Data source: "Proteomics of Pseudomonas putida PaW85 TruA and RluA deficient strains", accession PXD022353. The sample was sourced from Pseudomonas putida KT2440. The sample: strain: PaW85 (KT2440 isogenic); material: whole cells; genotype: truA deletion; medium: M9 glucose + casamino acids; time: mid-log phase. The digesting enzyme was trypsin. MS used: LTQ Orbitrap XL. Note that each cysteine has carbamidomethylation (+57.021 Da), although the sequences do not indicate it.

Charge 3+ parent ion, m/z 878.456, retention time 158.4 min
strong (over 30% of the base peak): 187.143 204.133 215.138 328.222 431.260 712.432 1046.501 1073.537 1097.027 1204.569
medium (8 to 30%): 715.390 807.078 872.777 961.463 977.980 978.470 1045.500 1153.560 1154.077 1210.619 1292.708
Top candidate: TLLLTHNVETLGHMSCNPAIGGIGK 99%
PTMs: only the fixed ones | Chemical formula: C113H189N33O35S2 | Theoretical neutral mass: 2632.3465 Da | Bonds covered: 12 of 24 | Taxon: Pseudomonas putida | Precursor neutral mass: 2632.346 Da
Ions assigned:
215.138,b2
431.260,y5
328.222,b3
187.143,a2
1097.027,y21++
1073.537,y11
1046.501,y20++
712.432,y8
204.133,y2
1204.569,y12
715.390,b13++
961.463,b17++
807.078,y23+++
1153.560,y22++
1292.708,b12
872.777,parent-NH3+++
1045.500,b19++
977.980,y19++